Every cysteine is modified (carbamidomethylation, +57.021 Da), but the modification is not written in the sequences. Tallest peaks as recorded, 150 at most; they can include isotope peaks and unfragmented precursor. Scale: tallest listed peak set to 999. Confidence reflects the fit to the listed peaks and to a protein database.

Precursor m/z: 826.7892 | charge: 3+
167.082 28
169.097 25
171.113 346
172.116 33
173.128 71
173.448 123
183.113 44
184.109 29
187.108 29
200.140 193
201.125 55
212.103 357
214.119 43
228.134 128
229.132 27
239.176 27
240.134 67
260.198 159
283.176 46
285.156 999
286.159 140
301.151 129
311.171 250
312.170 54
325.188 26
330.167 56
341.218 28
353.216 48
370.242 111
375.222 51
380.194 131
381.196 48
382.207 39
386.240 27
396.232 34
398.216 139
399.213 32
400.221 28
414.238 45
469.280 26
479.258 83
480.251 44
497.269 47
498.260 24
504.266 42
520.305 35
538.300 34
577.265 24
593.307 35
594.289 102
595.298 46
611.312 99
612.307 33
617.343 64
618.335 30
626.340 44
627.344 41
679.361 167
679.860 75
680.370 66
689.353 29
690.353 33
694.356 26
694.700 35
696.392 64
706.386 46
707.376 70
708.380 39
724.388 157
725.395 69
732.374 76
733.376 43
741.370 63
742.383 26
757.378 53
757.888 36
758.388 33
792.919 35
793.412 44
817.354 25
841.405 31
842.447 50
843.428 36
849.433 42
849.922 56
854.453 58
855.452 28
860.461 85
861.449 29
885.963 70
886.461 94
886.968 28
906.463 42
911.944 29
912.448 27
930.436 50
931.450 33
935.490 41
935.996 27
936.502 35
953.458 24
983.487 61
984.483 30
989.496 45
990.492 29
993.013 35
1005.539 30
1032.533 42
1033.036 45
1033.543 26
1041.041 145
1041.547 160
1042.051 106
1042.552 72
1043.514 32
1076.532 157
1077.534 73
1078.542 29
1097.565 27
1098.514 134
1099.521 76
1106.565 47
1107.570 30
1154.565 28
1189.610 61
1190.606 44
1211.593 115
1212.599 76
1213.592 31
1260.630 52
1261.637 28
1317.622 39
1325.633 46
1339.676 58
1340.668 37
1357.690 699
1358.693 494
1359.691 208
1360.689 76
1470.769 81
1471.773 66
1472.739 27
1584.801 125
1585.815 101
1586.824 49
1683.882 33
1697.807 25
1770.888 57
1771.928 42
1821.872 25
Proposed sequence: GINLPNVSVNLPALSEKDIEDLK (firm, 99%)
Mods: none | Formula: C109H184N28O37 | Monoisotopic mass: 2477.3377 Da | Share of listed intensity explained: 52% | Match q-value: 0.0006 | Taxon: Fusobacterium nucleatum | Stretches of unproven order: G1-I2, P5-N6, L22-K23
Fragment annotation:
m/z 171.113: b2
m/z 172.116: b2 iso1
m/z 260.198: y2
m/z 285.156: b3
m/z 286.159: b3 iso1
m/z 375.222: y3
m/z 497.269: int(PNVSV)
m/z 504.266: y4
m/z 611.312: int(PNVSVN)
m/z 617.343: y5
m/z 626.340: int(PALSEK)
m/z 679.361: y12^2
m/z 679.860: y12^2 iso1
m/z 732.374: y6
m/z 733.376: y6 iso1
m/z 792.919: y14^2
m/z 842.447: y15^2
m/z 843.428: y7-NH3
m/z 860.461: y7
m/z 885.963: y16^2
m/z 886.461: y16^2 iso1
m/z 886.968: y16^2 iso2
m/z 935.490: y17^2
m/z 935.996: y17^2 iso1
m/z 936.502: y17^2 iso2
m/z 989.496: y8
m/z 990.492: y8 iso1
m/z 1032.533: y19-NH3^2
m/z 1033.036: y19-NH3^2 iso1
m/z 1033.543: y19-NH3^2 iso2
m/z 1041.041: y19^2
m/z 1041.547: y19^2 iso1
m/z 1042.051: y19^2 iso2
m/z 1042.552: y19^2 iso3
m/z 1076.532: y9
m/z 1077.534: y9 iso1
m/z 1078.542: y9 iso2
m/z 1189.610: y10
m/z 1190.606: y10 iso1
m/z 1260.630: y11
m/z 1261.637: y11 iso1
m/z 1339.676: y12-H2O
m/z 1340.668: y12-H2O iso1
m/z 1357.690: y12
m/z 1358.693: y12 iso1
m/z 1359.691: y12 iso2
m/z 1360.689: y12 iso3
m/z 1470.769: y13
m/z 1471.773: y13 iso1
m/z 1584.801: y14
m/z 1585.815: y14 iso1
m/z 1586.824: y14 iso2
m/z 1683.882: y15

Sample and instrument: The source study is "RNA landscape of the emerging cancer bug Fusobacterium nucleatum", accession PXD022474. The biological material was derived from Fusobacterium nucleatum subsp. nucleatum ATCC 23726. The sample: strain: ATCC 23726. The peptides result from digestion with trypsin. Spectra were acquired by HCD fragmentation; the instrument was Orbitrap Fusion.